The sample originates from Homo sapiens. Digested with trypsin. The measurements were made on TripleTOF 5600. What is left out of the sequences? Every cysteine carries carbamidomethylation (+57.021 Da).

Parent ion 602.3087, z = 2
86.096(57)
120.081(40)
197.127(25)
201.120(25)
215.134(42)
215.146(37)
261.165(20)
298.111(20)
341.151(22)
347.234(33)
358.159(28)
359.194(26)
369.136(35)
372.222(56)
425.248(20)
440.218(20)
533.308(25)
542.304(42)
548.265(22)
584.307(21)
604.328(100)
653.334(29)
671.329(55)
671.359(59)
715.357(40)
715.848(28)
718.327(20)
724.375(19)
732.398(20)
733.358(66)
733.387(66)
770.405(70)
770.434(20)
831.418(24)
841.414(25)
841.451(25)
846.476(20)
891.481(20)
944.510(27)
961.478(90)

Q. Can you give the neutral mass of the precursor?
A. 1202.603 Da, found by subtracting 1.00728 from the m/z and multiplying the difference by 2.

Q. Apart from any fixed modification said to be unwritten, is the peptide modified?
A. None.

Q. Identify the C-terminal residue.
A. Lysine (K)

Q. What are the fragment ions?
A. 347.234 y3 +SLK; 604.328 y6 +AAD; 733.387 y7 +E; 961.478 y9 +DL; 358.159 b3 +ELD; 671.329 b6 +LEA; 715.357 y7-18; 86.096 Imm-L/I

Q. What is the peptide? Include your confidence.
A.
#1 ELDLEAADSLK (confidence 98%)

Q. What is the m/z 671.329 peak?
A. Identity of m/z 671.329: b6 - the first 6 residues (ELDLEA), charge 1+.

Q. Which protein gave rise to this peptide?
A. Protein unc-13 homolog B (UNC13B, O14795), residues 1195 to 1205.